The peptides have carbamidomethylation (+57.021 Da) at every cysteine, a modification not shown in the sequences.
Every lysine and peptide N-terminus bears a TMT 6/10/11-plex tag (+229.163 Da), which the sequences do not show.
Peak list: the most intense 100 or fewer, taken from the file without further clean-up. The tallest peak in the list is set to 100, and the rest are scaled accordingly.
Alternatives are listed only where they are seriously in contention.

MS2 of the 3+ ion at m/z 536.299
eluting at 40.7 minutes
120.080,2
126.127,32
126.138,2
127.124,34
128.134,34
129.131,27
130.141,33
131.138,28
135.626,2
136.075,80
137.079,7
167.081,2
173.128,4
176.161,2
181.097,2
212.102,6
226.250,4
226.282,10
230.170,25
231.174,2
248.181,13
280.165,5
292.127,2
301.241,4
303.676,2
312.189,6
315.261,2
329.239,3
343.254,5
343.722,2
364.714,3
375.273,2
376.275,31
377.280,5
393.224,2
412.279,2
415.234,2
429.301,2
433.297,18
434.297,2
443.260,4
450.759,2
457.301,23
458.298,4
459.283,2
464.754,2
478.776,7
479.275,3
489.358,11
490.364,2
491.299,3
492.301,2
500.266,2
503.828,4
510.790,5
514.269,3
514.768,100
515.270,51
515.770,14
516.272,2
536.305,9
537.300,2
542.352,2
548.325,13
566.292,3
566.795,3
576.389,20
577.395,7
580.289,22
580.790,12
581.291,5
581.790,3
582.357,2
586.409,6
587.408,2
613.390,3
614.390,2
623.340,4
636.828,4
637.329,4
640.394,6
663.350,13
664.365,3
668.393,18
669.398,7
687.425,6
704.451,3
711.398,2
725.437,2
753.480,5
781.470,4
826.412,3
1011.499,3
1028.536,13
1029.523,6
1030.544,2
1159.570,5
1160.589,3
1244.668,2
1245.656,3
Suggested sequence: LNPNLYDN[Deamidated]GK
Certainty: very high
Chemical formula: C66[13C]8H117N15[15N]2O22 | Calculated mass: 1605.8768 Da | Explained intensity: 49% | Cleavages seen: 8 of 9 | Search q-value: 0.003 | Species: Homo sapiens
Peak annotations: {"126.13": "reporter", "127.12": "reporter", "128.13": "reporter", "129.13": "reporter", "130.14": "reporter", "131.14": "reporter", "136.08": "immonium Y", "137.08": "immonium Y 13C", "230.17": "tag ion", "231.17": "tag ion 13C", "315.26": "a1", "343.25": "b1", "376.28": "y1", "377.28": "y1 13C", "429.30": "a2", "433.30": "y2", "434.30": "y2 13C", "457.30": "b2", "548.33": "y3", "640.39": "a4", "663.35": "y4", "668.39": "b4", "669.40": "b4 13C", "753.48": "a5", "781.47": "b5", "826.41": "y5"}

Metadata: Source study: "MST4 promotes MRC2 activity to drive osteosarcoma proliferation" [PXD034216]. Source organism: Homo sapiens. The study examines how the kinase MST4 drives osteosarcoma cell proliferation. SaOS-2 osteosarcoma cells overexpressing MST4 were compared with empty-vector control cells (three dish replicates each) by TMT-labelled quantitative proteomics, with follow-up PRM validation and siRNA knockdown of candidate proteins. Recorded for this sample: strain: SaOS-2; material: osteosarcoma cells; tmt mix: MST4 overexpression and empty vector control, three replicates each. The enzyme used for digestion was trypsin. Fragmentation: HCD; instrument: Orbitrap Fusion.